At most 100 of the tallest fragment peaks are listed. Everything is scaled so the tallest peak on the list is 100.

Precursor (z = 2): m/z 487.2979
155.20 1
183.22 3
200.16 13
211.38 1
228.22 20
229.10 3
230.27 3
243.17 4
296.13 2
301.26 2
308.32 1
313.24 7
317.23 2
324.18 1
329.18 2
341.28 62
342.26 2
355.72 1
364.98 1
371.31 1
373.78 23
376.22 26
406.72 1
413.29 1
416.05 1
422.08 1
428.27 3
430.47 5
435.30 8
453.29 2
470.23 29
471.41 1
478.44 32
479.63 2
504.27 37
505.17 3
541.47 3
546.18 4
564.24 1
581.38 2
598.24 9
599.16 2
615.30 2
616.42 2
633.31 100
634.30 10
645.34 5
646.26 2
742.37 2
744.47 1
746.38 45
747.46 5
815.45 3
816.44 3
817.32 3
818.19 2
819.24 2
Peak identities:
376.22	y1
504.27	y3
633.31	y4
746.38	y5
373.78	y5++
228.22	b2
341.28	b3
470.23	b4
598.24	b6
615.30	y4-H2O
200.16	a2
313.24	a3
478.44	p-H2O++
471.41	b4 isotope
505.17	y3 isotope
599.16	b6 isotope
634.30	y4 isotope
747.46	y5 isotope
Putative peptide: NLLEAGK(+229.16)
Estimated probability: 50%
Alternative assignments: NILEAGK(+229.16), probability 50%
I/L variants: identical fragment masses.

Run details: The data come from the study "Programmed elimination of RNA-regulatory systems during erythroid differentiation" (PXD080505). The study covers Homo sapiens and Mus musculus. Sample details: material: sorted blood reticulocytes; method: TMT multiplexed, SPS-MS3 with FAIMS; fraction: BPRP fraction 08. The proteins had been digested by trypsin. The technique used to fragment the peptides was CID. Low-resolution MS/MS; allow 0.5 m/z on fragment masses.